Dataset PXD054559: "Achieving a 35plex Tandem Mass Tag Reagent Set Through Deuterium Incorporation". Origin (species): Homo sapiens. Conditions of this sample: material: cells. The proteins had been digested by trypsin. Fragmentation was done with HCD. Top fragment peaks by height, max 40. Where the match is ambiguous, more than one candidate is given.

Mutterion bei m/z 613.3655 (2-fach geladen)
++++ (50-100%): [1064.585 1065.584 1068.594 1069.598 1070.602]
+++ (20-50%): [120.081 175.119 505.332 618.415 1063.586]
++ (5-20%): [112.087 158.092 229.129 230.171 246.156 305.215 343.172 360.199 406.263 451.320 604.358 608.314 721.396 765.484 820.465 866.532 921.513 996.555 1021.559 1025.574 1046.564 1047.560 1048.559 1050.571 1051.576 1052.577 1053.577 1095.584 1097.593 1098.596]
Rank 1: [TMTpro]-TVLFTNAR
Match confidence: firm, 99%
Monoisotopic mass: 1224.7151 Da | Bonds covered: 7 of 7 | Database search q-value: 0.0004 | From protein: Exosome RNA helicase MTR4 (MTREX, P42285) | Protein positions: 495-502 | Taxon: Homo sapiens
Assignments:
mz,ion
112.087,immonium R-NH3
120.081,immonium F
158.092,y1-NH3
175.119,y1
229.129,y2-NH3
246.156,y2
305.215,intact tag
343.172,y3-NH3
360.199,y3
406.263,b1
505.332,b2
604.358,precursor-H2O++
608.314,y5
618.415,b3
721.396,y6
765.484,b4
820.465,y7
866.532,b5